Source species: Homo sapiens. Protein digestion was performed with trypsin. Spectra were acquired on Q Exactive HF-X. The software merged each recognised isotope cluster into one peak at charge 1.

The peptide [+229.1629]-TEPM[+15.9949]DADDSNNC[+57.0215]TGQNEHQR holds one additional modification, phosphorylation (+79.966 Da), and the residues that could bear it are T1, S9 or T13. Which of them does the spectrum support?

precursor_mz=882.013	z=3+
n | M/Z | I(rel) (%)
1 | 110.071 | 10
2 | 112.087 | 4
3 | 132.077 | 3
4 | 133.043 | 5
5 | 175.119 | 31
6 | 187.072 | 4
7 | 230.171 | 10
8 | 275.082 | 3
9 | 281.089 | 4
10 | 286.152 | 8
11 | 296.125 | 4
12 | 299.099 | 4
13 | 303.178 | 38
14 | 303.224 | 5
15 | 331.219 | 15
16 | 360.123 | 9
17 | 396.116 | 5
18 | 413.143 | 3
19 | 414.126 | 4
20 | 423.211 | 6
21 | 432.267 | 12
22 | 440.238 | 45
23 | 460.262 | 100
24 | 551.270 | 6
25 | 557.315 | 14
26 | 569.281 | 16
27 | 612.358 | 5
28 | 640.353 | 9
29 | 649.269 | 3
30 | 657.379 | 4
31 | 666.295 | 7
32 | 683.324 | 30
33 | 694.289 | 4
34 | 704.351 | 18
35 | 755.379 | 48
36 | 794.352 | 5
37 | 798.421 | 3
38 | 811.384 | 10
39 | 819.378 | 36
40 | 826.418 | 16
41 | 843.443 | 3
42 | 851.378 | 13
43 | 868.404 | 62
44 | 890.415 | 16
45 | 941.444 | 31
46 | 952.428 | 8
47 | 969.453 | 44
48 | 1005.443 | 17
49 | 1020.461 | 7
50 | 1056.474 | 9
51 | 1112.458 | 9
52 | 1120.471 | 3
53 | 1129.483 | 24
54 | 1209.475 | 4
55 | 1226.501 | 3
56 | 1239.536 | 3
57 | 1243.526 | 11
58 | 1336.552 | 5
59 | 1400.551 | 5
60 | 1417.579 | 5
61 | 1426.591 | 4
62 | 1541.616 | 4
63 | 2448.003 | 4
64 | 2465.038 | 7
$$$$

y(8) at 969.453, y(9) at 1129.483 and y(10) at 1243.526: consistent with S9, not with T13. The evidence from b(2) at 460.262, b(4) at 704.351 and b(5) at 819.378 fits S9 and not T1. S9 bears the modification, and the peptide is [+229.1629]-TEPM[+15.9949]DADDS[+79.9663]NNC[+57.0215]TGQNEHQR.

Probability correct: 99%
Labelled peaks: 175.119 is y(1), 303.178 is y(2), 440.238 is y(3), 569.281 is y(4), 683.324 is y(5), 811.384 is y(6), 868.404 is y(7), 969.453 is y(8), 1129.483 is y(9), 1243.526 is y(10), 331.219 is b(1), 460.262 is b(2), 557.315 is b(3), 704.351 is b(4), 819.378 is b(5), 890.415 is b(6), 1005.443 is b(7), 1120.471 is b(8), 286.152 is y(2)-NH3, 423.211 is y(3)-NH3, 551.270 is y(4)-H2O, 666.295 is y(5)-NH3, 794.352 is y(6)-NH3, 851.378 is y(7)-NH3, 952.428 is y(8)-NH3, 1112.458 is y(9)-NH3, 1226.501 is y(10)-NH3, 1426.591 is y(12)-H3PO4, 1541.616 is y(13)-H3PO4, 640.353 is b(4)-CH4SO, 755.379 is b(5)-CH4SO, 826.418 is b(6)-CH4SO, 941.444 is b(7)-CH4SO, 1056.474 is b(8)-CH4SO, 1417.579 is b(11)-H3PO4, 303.224 is a(1), 432.267 is a(2), 187.072 is internal-DA, 275.082 is internal-NC[+57.0215], 360.123 is internal-PM[+15.9949]D, 110.071 is imm H, 112.087 is imm R-NH3, 133.043 is imm C(cam), 230.171 is tag ion